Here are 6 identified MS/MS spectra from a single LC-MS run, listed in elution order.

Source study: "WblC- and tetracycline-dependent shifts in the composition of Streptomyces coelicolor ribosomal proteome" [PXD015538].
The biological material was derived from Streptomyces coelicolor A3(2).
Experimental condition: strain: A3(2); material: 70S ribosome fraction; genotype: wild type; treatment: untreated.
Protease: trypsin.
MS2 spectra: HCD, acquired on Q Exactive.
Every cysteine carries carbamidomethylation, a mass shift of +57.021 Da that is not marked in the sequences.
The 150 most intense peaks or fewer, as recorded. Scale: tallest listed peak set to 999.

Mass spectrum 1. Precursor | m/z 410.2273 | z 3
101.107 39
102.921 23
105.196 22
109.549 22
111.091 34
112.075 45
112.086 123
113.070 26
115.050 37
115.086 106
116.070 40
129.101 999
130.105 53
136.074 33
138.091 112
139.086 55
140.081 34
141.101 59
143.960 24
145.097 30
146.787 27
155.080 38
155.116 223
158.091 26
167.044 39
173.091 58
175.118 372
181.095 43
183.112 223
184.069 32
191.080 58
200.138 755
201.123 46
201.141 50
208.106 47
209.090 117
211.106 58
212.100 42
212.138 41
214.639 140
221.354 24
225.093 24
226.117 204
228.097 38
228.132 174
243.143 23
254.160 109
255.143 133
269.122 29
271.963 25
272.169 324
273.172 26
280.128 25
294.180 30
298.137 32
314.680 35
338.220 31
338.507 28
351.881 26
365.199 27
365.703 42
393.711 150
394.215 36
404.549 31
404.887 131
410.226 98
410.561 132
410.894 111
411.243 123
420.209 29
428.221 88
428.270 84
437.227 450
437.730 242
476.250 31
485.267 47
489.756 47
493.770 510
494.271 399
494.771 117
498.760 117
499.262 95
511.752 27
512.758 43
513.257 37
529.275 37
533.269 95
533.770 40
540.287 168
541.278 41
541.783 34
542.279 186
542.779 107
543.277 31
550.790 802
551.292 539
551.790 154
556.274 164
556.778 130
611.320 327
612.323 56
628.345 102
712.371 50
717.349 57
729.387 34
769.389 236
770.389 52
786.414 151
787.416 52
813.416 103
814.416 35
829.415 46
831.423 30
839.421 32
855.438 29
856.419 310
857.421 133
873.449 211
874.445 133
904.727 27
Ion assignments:
- 175.118: y1
- 272.169: y2
- 428.270: y3
- 214.639: y3^2
- 628.345: y5
- 314.680: y5^2
- 729.387: y6
- 365.199: y6^2
- 786.414: y7
- 393.711: y7^2
- 873.449: y8
- 437.227: y8^2
- 493.770: y9^2
- 550.790: y10^2
- 243.143: b2
- 158.091: y1-NH3
- 254.160: y2-H2O
- 255.143: y2-NH3
- 540.287: y4-NH3
- 611.320: y5-NH3
- 712.371: y6-NH3
- 769.389: y7-NH3
- 855.438: y8-H2O
- 856.419: y8-NH3
- 428.221: y8-H2O^2
- 542.279: y10-NH3^2
- 226.117: b2-NH3
- 113.070: b2-H2O^2
- 338.220: b3-H2O
- 101.107: a1
- 404.549: precursor-NH3^3
- 410.226: precursor^3
- 145.097: internal TA-CO
- 155.080: internal TA-H2O
- 173.091: internal TA
- 183.112: internal LS-H2O
- 200.138: internal NL-CO
- 201.123: internal LS
- 228.132: internal NL
- 112.086: Imm-R-NH3
- 201.141: internal NL-CO isotope
- 273.172: y2 isotope
- 394.215: y7^2 isotope
- 410.561: precursor^3 isotope
- 410.894: precursor^3 2nd isotope
- 437.730: y8^2 isotope
- 494.271: y9^2 isotope
- 494.771: y9^2 2nd isotope
- 542.779: y10-NH3^2 isotope
- 543.277: y10-NH3^2 2nd isotope
- 551.292: y10^2 isotope
- 551.790: y10^2 2nd isotope
- 612.323: y5-NH3 isotope
- 770.389: y7-NH3 isotope
- 787.416: y7 isotope
- 857.421: y8-NH3 isotope
- 874.445: y8 isotope
Candidate peptides:
1) KNLSGTAERPR: high, 99%
Modifications: none; Error: -6.8 ppm; Observed mass: 1227.660 Da; Order taken from the database: A7-E8

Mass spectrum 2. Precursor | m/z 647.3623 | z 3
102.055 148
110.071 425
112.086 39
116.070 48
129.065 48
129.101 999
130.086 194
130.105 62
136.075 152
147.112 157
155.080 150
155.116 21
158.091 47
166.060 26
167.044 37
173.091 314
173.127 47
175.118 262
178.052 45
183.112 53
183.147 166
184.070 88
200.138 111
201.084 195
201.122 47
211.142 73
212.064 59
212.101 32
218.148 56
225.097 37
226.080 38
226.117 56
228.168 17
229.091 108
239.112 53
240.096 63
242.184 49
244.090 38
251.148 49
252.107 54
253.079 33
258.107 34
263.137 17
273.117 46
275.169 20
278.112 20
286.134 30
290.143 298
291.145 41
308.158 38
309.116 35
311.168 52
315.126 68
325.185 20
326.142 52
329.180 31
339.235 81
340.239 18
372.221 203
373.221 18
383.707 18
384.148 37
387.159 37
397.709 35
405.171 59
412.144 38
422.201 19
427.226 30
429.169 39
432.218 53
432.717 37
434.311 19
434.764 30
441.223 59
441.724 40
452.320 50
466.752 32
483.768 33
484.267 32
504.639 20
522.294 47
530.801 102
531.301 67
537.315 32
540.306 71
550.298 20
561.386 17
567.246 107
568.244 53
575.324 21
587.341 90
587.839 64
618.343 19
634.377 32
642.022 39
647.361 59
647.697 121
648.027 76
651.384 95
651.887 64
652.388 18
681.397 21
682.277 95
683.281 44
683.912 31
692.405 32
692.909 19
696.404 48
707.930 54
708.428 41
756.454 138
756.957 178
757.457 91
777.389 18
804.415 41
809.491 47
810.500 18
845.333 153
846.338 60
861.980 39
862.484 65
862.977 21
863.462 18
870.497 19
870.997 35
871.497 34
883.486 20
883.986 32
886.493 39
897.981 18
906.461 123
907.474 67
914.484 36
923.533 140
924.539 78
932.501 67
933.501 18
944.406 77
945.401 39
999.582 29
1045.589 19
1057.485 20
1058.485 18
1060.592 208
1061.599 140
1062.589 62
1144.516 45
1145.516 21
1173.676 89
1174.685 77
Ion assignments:
- 147.112: y1
- 218.148: y2
- 275.169: y3
- 372.221: y4
- 540.306: y6
- 696.404: y7
- 809.491: y8
- 923.533: y9
- 1060.592: y10
- 530.801: y10^2
- 1173.676: y11
- 587.341: y11^2
- 651.384: y12^2
- 707.930: y13^2
- 756.454: y14^2
- 870.497: y16^2
- 201.084: b2
- 315.126: b3
- 429.169: b4
- 129.101: y1-H2O
- 130.086: y1-NH3
- 200.138: y2-H2O
- 201.122: y2-NH3
- 412.144: b4-NH3
- 863.462: b8-NH3
- 173.091: a2
- 647.361: precursor^3
- 226.117: internal APG
- 325.185: internal NPL
- 326.142: internal NNP
- 339.235: internal PLK
- 452.320: internal PLKI
- 102.055: Imm-E
- 110.071: Imm-H
- 112.086: Imm-R-NH3
- 130.105: y1-H2O isotope
- 340.239: internal PLK isotope
- 373.221: y4 isotope
- 531.301: y10^2 isotope
- 587.839: y11^2 isotope
- 647.697: precursor^3 isotope
- 648.027: precursor^3 2nd isotope
- 651.887: y12^2 isotope
- 652.388: y12^2 2nd isotope
- 708.428: y13^2 isotope
- 756.957: y14^2 isotope
- 757.457: y14^2 2nd isotope
- 810.500: y8 isotope
- 870.997: y16^2 isotope
- 871.497: y16^2 2nd isotope
- 924.539: y9 isotope
- 1061.599: y10 isotope
- 1174.685: y11 isotope
Candidate peptides:
1) AENNPLKIHNLRPAPGAK: high, 99%
Modifications: none; Error: -5.2 ppm; Observed mass: 1939.065 Da; Order taken from the database: A1-E2, P13-A14

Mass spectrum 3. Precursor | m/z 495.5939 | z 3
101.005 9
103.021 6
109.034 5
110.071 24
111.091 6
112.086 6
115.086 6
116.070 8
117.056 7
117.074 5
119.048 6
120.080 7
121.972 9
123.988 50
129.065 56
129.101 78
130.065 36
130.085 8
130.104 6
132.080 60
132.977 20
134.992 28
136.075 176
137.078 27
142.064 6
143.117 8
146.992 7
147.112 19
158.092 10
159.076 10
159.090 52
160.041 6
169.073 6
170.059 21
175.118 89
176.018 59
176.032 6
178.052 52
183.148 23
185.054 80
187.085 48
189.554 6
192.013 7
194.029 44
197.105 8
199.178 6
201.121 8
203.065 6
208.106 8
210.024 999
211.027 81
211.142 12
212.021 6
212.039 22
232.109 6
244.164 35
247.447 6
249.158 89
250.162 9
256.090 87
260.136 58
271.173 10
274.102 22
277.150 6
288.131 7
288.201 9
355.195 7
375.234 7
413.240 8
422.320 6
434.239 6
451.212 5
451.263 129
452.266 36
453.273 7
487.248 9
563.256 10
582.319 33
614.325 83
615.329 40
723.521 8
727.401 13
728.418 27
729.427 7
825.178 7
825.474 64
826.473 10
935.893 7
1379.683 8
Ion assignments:
- 147.112: y1
- 244.164: y2
- 487.248: y4
- 728.418: y6
- 825.474: y7
- 413.240: y7^2
- 288.131: b2
- 129.101: y1-H2O
- 130.085: y1-NH3
- 355.195: y3-H2O
- 260.136: a2
- 159.090: Imm-W
- 130.104: y1-H2O isotope
- 729.427: y6 isotope
- 826.473: y7 isotope
Candidate peptides:
1) TWDSAVPLKNEPK: fairly high, 90%
Modifications: none; Error: -4.9 ppm; Observed mass: 1483.760 Da; Order taken from the database: T1-W2, D3-V6, L8-K9, N10-E11

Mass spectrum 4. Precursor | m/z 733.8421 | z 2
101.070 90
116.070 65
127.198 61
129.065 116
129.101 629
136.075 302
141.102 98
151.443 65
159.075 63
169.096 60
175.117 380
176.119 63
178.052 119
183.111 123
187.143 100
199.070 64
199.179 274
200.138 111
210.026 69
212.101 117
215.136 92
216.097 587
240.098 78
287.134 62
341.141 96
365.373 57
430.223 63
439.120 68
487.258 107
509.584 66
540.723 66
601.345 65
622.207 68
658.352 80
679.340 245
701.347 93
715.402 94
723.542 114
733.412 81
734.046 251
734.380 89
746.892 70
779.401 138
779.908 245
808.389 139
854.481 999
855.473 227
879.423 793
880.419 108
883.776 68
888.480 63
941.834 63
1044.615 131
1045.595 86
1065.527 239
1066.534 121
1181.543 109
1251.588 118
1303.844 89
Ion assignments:
- 175.117: y1
- 679.340: y7
- 808.389: y8
- 879.423: y9
- 1065.527: y11
- 1251.588: y13
- 216.097: b2
- 287.134: b3
- 199.070: b2-NH3
- 176.119: y1 isotope
- 880.419: y9 isotope
- 1066.534: y11 isotope
Candidate peptides:
1) TNADSVAEFAAGGTR: high, 99%
Modifications: none; Error: -6.9 ppm; Observed mass: 1465.670 Da; Order taken from the database: T1-N2, S5-V6, F9-T14

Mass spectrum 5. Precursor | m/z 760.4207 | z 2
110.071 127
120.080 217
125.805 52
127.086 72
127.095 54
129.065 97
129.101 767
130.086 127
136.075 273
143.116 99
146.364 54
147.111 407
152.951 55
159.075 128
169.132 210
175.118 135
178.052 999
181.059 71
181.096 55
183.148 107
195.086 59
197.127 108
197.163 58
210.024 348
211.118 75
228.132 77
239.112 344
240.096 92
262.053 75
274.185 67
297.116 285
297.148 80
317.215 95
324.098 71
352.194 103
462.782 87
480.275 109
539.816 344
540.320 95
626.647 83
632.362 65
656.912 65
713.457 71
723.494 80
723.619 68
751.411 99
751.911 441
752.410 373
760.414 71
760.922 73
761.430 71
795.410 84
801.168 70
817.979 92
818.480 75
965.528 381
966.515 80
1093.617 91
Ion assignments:
- 147.111: y1
- 317.215: y3
- 480.275: y4
- 795.410: y7
- 965.528: y9
- 1093.617: y10
- 632.362: y12^2
- 129.101: y1-H2O
- 130.086: y1-NH3
- 239.112: b2-H2O
- 240.096: b2-NH3
- 297.116: b3-NH3
- 751.411: precursor-H2O^2
- 751.911: precursor-NH3^2
- 760.414: precursor^2
- 136.075: Imm-Y
- 752.410: precursor-NH3^2 isotope
- 760.922: precursor^2 isotope
- 761.430: precursor^2 2nd isotope
Candidate peptides:
1) QQGLKGLESVYGLK: high, 99%
Modifications: none; Error: -9.0 ppm; Observed mass: 1518.827 Da; Order taken from the database: G3-L4, G6-L7, E8-V10, G12-L13

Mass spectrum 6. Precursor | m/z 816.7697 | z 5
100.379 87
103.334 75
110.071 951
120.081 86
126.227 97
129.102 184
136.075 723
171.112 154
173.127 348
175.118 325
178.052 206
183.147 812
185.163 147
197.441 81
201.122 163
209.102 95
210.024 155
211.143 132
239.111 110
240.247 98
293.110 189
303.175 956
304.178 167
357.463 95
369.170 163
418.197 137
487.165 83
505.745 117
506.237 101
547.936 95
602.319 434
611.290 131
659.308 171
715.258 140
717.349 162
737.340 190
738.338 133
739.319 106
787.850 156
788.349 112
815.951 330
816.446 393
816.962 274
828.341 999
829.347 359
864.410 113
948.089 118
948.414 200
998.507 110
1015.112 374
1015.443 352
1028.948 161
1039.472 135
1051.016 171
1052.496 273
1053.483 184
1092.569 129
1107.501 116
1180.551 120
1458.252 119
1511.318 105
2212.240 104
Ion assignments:
- 175.118: y1
- 303.175: y3
- 418.197: y4
- 602.319: y6
- 717.349: y7
- 864.410: y8
- 1052.496: y10
- 1180.551: y11
- 659.308: y12^2
- 739.319: y13^2
- 787.850: y14^2
- 948.089: y24^3
- 611.290: b5
- 828.341: b7
- 1107.501: b10-H2O
- 173.127: internal IS-CO
- 183.147: internal PI-CO
- 201.122: internal IS
- 209.102: internal HA
- 211.143: internal PI
- 239.111: internal TH
- 293.110: internal YE
- 110.071: Imm-H
- 120.081: Imm-F
- 136.075: Imm-Y
- 304.178: y3 isotope
- 788.349: y14^2 isotope
- 829.347: b7 isotope
Candidate peptides:
1) ICTHVGCPISLYEQQTHHALCPCHQSTFDLADGAR: fairly high, 90%
Modifications: only the fixed ones; Error: -4.3 ppm; Observed mass: 4078.812 Da; Order taken from the database: I1-V5, G6-C7, P8-L11, Y12-C21, S26-T27, L30-A31, G33-A34